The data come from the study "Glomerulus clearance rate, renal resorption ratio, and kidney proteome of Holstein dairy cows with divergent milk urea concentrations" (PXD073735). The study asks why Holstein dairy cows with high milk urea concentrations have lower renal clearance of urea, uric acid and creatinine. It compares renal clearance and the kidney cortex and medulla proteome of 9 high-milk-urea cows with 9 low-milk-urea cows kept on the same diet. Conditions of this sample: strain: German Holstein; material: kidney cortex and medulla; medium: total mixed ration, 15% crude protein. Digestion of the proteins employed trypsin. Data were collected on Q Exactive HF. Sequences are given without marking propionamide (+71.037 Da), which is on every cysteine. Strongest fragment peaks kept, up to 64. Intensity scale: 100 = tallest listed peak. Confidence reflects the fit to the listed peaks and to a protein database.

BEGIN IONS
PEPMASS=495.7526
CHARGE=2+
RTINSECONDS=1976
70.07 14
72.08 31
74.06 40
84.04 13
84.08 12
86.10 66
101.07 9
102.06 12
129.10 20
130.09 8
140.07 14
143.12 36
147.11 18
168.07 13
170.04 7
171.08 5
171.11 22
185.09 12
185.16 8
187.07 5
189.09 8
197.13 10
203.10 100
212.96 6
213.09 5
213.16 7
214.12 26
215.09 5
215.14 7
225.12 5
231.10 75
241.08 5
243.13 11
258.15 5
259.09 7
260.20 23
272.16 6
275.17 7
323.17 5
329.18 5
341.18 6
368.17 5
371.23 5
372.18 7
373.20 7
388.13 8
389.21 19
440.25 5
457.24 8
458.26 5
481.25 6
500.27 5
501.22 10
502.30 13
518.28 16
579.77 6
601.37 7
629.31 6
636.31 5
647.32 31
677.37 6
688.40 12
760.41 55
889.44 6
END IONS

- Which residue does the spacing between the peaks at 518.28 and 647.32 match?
  Taking the difference yields 129.04, in agreement with glutamate (E), residue mass 129.04.

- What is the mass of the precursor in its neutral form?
  The expression (m/z − 1.00728) × 2 evaluates to 989.491 Da.

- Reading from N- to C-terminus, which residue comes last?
  The residue is lysine (K).

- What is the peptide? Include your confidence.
  TEIEEELK
Probability: 0.99

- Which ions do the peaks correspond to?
  203.10 -> a2, 231.10 -> b2, 86.10 -> imm(L/I), 760.41 -> y6, 74.06 -> a1, 647.32 -> y5, 260.20 -> y2, 129.10 -> y1-H2O, 147.11 -> y1, 518.28 -> y4, 84.04 -> imm(E-H2O), 102.06 -> imm(E), 84.08 -> imm(K-NH3), 243.13 -> int EI, 501.22 -> int EIEE, 388.13 -> int EEE, 130.09 -> y1-NH3, 215.14 -> int EI-CO, 259.09 -> int EE, 629.31 -> y5-H2O, 241.08 -> int EE-H2O, 500.27 -> y4-H2O, 225.12 -> int EI-H2O, 371.23 -> y3-H2O, 213.09 -> b2-H2O